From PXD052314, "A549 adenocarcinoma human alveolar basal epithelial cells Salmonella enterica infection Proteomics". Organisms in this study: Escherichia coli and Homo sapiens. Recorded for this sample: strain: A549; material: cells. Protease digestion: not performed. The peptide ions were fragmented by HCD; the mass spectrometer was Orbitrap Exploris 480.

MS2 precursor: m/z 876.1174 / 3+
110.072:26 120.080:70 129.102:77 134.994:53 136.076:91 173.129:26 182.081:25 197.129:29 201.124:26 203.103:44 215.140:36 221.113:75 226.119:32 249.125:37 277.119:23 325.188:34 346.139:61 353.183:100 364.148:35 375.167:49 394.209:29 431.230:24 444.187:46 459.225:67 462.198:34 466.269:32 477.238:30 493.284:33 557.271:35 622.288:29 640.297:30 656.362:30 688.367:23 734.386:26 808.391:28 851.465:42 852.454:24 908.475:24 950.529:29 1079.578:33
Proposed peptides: {"EFSIYPAPQVSTAVVEPYNSILTT": "90%"}
PTMs: none | Monoisotopic mass: 2625.3214 Da | Matched intensity: 60% | Bond coverage: 7 of 23 | Precursor neutral mass: 2625.330 Da | Residues whose order the peaks leave open: E1-F2, P6-A7, P8-E16, P17-L22
Marked peaks: 120.080 is imm. F, 136.076 is imm. Y, 173.129 is internal-SI-28, 197.129 is internal-LT-18, 201.124 is internal-SI, 203.103 is y2-18, 215.140 is internal-LT, 221.113 is y2, 226.119 is internal-PQ, 249.125 is a2, 277.119 is b2, 325.188 is internal-PQV, 346.139 is b3-18, 364.148 is b3, 375.167 is internal-PYN, 394.209 is internal-PAPQ, 459.225 is b4-18, 462.198 is internal-PYNS, 477.238 is b4, 622.288 is b5-18, 640.297 is b5, 688.367 is internal-PYNSIL, 808.391 is b7, 908.475 is y8